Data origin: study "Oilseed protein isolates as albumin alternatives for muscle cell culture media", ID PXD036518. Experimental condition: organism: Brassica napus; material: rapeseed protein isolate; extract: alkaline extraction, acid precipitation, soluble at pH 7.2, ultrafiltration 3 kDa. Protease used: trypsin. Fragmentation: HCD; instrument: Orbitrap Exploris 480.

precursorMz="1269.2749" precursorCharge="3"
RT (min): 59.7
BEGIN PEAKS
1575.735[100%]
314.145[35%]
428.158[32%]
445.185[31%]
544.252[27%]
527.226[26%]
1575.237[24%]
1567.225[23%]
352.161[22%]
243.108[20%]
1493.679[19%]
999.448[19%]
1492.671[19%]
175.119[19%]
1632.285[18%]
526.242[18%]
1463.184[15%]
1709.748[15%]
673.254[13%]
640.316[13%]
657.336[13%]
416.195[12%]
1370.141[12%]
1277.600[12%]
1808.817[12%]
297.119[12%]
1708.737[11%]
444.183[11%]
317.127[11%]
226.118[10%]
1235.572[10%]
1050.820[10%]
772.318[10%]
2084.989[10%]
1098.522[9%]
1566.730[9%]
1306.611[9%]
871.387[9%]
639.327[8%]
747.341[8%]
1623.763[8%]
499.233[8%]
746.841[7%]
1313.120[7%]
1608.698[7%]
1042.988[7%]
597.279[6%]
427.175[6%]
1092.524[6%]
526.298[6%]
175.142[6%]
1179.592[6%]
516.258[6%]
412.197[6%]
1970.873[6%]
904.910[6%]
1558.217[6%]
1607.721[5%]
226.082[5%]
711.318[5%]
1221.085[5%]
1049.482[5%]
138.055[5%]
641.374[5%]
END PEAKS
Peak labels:
175.119,y1
226.082,b2-NH3
226.118,int PQ
243.108,b2
297.119,b3-NH3
314.145,b3
317.127,int NAM
412.197,int PQW
416.195,int NAMV
427.175,b4-H2O
428.158,b4-NH3
444.183,y4
445.185,b4
516.258,a5
526.242,b5-H2O
527.226,b5-NH3
544.252,b5
597.279,int PQWNA
639.327,b6-H2O
640.316,b6-NH3
657.336,b6
673.254,y6
711.318,int PQWNAN
746.841,y14^2+
747.341,y14^2+ isotope
772.318,y7
871.387,y8
999.448,y9
1098.522,y10
1235.572,y11
1306.611,y12
1492.671,y14
1493.679,y14 isotope
1566.730,y29-NH3^2+
1567.225,y29-NH3^2+ isotope
1575.237,y29^2+
1623.763,b15
1708.737,y16
1709.748,y16 isotope
1970.873,y18
Candidate peptides: {"QNAMVLPQWNANANAVLYVTDGEAHVQVVNDN[Ammonia-loss]GDR": "60%", "QNAMVLPQWNANANAVLYVTDGEAHVQVVN[Ammonia-loss]DNGDR": "10%"}